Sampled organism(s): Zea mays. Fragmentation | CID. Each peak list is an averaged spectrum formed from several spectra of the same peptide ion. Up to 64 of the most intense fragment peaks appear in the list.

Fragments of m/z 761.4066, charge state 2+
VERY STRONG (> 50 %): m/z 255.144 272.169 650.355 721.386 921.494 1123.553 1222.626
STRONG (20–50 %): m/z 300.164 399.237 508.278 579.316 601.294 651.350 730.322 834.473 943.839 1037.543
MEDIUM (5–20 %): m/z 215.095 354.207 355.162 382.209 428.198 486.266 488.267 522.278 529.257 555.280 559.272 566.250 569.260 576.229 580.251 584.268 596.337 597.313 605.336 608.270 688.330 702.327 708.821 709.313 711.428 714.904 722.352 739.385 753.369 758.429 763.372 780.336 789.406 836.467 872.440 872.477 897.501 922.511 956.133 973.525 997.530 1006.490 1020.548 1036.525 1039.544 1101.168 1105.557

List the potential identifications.
WIVSDSLAAASFVR, probability 99%

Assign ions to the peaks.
{"272.169": "a2", "300.164": "b2", "399.237": "b3", "486.266": "b4", "508.278": "y4", "579.316": "y5", "601.294": "b5", "650.355": "y6", "651.350": "y6 M+1", "688.330": "b6", "721.386": "y7", "834.473": "y8", "872.440": "b8", "921.494": "y9", "922.511": "y9 M+1", "1036.525": "y10", "1105.557": "y11-H2O", "1123.553": "y11", "1222.626": "y12"}

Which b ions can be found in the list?
b2, b3, b4, b5, b6 and b8.

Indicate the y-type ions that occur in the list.
y4, y5, y6, y7, y8, y9, y10, y11 and y12.

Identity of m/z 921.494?
Peak at m/z 921.494, assigned y9: the last 9 residues (SLAAASFVR), charge 1+.